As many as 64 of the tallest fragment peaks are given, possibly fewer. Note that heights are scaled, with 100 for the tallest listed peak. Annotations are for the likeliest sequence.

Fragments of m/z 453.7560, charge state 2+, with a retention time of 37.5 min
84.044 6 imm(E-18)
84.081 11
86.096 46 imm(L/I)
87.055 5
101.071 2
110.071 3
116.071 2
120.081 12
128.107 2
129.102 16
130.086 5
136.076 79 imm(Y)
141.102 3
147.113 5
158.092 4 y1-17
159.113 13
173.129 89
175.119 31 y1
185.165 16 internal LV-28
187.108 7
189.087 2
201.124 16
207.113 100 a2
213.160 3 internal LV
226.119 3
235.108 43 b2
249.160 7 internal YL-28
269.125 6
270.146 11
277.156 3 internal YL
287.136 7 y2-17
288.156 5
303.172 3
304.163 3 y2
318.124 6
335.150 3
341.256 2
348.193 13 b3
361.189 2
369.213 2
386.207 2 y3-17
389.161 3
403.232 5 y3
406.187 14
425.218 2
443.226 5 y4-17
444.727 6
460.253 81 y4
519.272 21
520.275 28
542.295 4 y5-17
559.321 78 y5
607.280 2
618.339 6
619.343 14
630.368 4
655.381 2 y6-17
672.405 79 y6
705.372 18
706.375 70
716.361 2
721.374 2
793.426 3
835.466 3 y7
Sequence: AYLVGVER (confidence 99%)
Modifications: none
Elemental formula: C41H67N11O12
Precursor mass error: +0.4 ppm
Share of listed intensity explained: 59%
Species: Pisum sativum
Observed mass: 905.497 Da
Stretches of unproven order: none

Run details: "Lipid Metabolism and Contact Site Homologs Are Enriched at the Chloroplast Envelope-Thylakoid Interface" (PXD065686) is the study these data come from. The sample was prepared from Lathyrus oleraceus. Conditions of this sample: material: chloroplast membrane fraction; extract: sucrose gradient membrane fraction, in-gel tryptic digest. Proteins were cut into peptides with trypsin. The instrument in this experiment was Orbitrap Eclipse.